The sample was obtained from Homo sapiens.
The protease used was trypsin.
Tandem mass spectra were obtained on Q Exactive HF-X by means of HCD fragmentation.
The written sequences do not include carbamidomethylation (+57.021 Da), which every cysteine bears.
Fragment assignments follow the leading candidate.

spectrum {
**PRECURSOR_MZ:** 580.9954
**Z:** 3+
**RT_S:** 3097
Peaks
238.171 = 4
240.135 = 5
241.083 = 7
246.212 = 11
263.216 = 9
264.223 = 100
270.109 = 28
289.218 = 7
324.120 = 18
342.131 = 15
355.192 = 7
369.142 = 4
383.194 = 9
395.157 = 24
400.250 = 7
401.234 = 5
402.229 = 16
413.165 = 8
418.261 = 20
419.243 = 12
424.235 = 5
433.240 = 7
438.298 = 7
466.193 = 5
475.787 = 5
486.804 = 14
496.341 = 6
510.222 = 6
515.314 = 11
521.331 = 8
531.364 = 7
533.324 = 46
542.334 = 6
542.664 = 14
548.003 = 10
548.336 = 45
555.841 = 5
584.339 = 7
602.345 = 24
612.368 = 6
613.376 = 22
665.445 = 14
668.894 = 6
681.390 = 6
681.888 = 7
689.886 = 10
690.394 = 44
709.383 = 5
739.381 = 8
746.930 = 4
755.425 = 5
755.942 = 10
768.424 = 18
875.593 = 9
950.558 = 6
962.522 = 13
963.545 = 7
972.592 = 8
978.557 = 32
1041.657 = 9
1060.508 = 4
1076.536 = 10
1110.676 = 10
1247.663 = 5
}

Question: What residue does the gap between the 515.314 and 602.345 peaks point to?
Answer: Taking the difference yields 87.031, in agreement with serine (S), residue mass 87.032.

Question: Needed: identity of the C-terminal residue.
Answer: Lysine (K).

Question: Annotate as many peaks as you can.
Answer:
y2 +IK[Label:2H(4)]: 264.22
y5 +PGD: 533.32
y6 +K[Label:2H(4)]: 665.45
y8^2 +PI: 438.30
b3 +K[Label:2H(4)]GV: 289.22
b4 +E: 418.26
b5 +P: 515.31
b6 +S: 602.35
b10: 1076.54
b14^2: 739.38
y2-18: 246.21
y4-17: 419.24
y10-98: 1041.66
y10-98^2: 521.33
y12-98^2: 613.38
y15-98^2: 755.94
b4-18: 400.25
b4-17: 401.23
b6-18: 584.34
b7-18: 681.39
b8-98: 768.42
b9-98^2: 433.24
b10-98: 978.56
b11-98: 1110.68
b11-98^2: 555.84
b14-98^2: 690.39
b15-98^2: 746.93
prec-98^3: 548.34
internal PGD: 270.11
internal GVEP: 383.19
internal K[Label:2H(4)]PGD: 402.23
internal PIK[Label:2H(4)]PGD: 612.37

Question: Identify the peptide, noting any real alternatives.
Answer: K[Label:2H(4)]GVEPSPS[Phospho]PIK[Label:2H(4)]PGDIK[Label:2H(4)]
ID confidence: 0.98